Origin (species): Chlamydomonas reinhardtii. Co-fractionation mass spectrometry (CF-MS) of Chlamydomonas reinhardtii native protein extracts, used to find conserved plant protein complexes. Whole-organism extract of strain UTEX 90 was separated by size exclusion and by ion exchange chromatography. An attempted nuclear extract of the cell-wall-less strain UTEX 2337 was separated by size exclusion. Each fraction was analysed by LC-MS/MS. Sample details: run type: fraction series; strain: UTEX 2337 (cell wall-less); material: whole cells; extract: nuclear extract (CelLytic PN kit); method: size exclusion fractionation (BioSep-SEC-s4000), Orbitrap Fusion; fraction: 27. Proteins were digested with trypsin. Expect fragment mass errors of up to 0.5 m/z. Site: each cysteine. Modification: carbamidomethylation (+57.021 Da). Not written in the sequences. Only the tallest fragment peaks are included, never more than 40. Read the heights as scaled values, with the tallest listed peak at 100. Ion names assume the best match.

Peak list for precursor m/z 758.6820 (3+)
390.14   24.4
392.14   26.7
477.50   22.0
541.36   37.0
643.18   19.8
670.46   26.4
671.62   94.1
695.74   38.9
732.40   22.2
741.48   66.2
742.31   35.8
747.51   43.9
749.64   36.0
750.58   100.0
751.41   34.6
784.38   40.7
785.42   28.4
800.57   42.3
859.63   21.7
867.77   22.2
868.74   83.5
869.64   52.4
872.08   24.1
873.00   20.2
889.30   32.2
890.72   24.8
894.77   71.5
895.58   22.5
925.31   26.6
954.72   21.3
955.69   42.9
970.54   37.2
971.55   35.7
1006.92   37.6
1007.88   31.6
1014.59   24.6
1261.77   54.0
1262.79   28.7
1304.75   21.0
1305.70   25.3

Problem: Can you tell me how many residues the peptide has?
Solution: Residues: 19.

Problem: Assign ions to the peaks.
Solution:
y5	541.36
y6	670.46
y12 2+ or y17 3+	671.62
b6	747.51
y7	784.38
y15-H2O 2+	859.63
b14 2+	867.77
y15 2+	868.74
y16 2+	925.31
y8	970.54
y17 2+	1006.92
b11	1304.75

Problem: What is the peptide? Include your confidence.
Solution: MMYLHAWQSGVWNEAASHR - 0.99

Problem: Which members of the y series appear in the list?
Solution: y5, y6, y7, y8, y15, y16 and y17.